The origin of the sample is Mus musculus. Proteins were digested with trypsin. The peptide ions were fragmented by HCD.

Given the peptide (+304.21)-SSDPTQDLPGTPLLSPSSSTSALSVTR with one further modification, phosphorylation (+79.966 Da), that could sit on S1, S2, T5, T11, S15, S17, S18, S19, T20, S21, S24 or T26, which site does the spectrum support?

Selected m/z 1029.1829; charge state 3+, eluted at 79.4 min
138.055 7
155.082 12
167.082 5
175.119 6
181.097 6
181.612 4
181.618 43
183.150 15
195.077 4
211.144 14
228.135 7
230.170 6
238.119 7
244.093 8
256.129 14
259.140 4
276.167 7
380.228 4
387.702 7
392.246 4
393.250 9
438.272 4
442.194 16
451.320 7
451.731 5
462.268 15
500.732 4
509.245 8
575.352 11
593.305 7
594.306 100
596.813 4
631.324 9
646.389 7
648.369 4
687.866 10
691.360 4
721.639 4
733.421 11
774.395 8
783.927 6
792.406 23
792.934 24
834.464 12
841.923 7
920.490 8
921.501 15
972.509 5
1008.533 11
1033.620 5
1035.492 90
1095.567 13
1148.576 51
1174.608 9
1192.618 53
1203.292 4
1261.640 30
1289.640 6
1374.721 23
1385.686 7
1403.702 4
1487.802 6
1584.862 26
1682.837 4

Modification at S15 explains y12^2 at 596.813, y11 at 1095.567 and y12 at 1192.618; modification at S17 does not. Take y10 at 1008.533, y11 at 1095.567 and y12 at 1192.618: this evidence fits S15 and not S18. There is a fit between y16^2 at 841.923, b11 at 1403.702 and y16 at 1682.837 and S15, and none between y16^2 at 841.923, b11 at 1403.702 and y16 at 1682.837 and T11. The modification resides on S15; written in full, (+304.21)-SSDPTQDLPGTPLLS(+79.97)PSSSTSALSVTR.

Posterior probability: 0.99
Fragment annotation: y1 at 175.119, y2 at 276.167, y4 at 462.268, y5 at 575.352, y6 at 646.389, y7 at 733.421, y8 at 834.464, y9 at 921.501, y10 at 1008.533, y11 at 1095.567, y12 at 1192.618, y12^2 at 596.813, y16 at 1682.837, y16^2 at 841.923, b1 at 392.246, b3 at 594.306, b4 at 691.360, b5 at 792.406, b7 at 1035.492, b8 at 1148.576, b11 at 1403.702, y2-NH3 at 259.140, y12-H2O at 1174.608, y13-H3PO4 at 1261.640, y13-H3PO4^2 at 631.324, y14-H3PO4 at 1374.721, y14-H3PO4^2 at 687.866, y15-H3PO4 at 1487.802, y16-H3PO4 at 1584.862, y16-H3PO4^2 at 792.934, y19-H3PO4^2 at 920.490, b5-H2O at 774.395, b11-H2O at 1385.686, internal PG at 155.082, internal LP-CO at 183.150, internal LP at 211.144, internal PGT-H2O at 238.119, internal QD at 244.093, internal PGT at 256.129, internal DPTQ at 442.194